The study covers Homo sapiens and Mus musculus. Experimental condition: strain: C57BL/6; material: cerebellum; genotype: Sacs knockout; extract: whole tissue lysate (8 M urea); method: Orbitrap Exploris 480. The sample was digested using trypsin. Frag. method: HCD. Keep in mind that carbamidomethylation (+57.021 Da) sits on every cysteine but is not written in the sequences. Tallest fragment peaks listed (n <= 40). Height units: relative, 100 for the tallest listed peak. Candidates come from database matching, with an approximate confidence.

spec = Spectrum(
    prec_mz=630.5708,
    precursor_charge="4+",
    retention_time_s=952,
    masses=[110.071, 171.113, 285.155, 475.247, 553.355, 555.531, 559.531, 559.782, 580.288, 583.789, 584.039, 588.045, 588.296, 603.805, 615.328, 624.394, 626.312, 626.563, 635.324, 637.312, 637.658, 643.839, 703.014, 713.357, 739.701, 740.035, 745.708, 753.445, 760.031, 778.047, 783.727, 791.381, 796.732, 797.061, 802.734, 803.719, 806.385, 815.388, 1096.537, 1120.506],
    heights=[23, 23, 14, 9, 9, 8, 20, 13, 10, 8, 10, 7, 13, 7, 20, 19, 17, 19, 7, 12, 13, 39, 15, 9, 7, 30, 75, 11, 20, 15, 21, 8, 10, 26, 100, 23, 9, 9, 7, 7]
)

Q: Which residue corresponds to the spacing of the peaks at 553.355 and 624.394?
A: Observed difference: 71.039. Matching residue: alanine (A). Residue mass: 71.037.

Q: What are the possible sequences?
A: IGNPLDRDTNHGPQNHEAHLRK - 99%

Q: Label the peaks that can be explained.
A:
H immonium: 110.071
b2: 171.113
b3: 285.155
y12³⁺: 475.247
y4: 553.355
y19⁴⁺: 559.531
y19⁴⁺ iso1: 559.782
y20⁴⁺: 588.045
y20⁴⁺ iso1: 588.296
y10²⁺: 615.328
y5: 624.394
p-NH3⁴⁺: 626.312
p-NH3⁴⁺ iso1: 626.563
y11-NH3²⁺: 635.324
y11²⁺: 643.839
y18³⁺: 713.357
y19³⁺: 745.708
y20³⁺: 783.727
y21³⁺: 802.734
b15-H2O²⁺: 806.385
b15²⁺: 815.388
b10: 1096.537